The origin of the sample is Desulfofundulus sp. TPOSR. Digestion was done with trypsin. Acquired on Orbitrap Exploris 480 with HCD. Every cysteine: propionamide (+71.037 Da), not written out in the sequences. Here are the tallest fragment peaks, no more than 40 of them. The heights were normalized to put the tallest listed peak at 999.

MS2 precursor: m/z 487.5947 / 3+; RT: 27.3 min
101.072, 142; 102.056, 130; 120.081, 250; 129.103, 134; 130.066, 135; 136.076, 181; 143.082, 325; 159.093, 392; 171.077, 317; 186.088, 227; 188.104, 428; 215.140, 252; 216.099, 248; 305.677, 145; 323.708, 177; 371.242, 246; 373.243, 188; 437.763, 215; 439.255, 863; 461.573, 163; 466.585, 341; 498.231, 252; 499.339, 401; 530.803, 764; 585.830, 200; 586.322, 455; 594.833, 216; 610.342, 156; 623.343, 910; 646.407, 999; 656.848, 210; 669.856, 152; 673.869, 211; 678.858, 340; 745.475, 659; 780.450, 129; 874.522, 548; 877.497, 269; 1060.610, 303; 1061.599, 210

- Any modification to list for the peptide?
  Modifications to report: none.

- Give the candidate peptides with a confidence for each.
  NTGQWEVFKRPV - 99%

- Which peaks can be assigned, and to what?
  y2 (215.140), y3 (371.242), y4 (499.339), y5 (646.407), y5(2+) (323.708), y6 (745.475), y6(2+) (373.243), y7 (874.522), y7(2+) (437.763), y8 (1060.610), y8(2+) (530.803), y9(2+) (594.833), y10(2+) (623.343), y11(2+) (673.869), b2 (216.099), y9-H2O(2+) (585.830), y9-NH3(2+) (586.322), a2 (188.104), GQ internal (186.088), immonium Q (101.072), immonium E (102.056), immonium F (120.081), immonium W (159.093)

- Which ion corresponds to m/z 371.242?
  The peak at m/z 371.242 belongs to y3, i.e. the last 3 residues (RPV), charge 1+.

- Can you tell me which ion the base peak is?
  That's y5 at m/z 646.407, in other words the last 5 residues (FKRPV), charge 1+.

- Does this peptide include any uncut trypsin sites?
  Yes; the enzyme missed 1, after K9.

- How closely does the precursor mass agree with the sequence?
  theoretical_mz=487.5930; error=+3.5 ppm.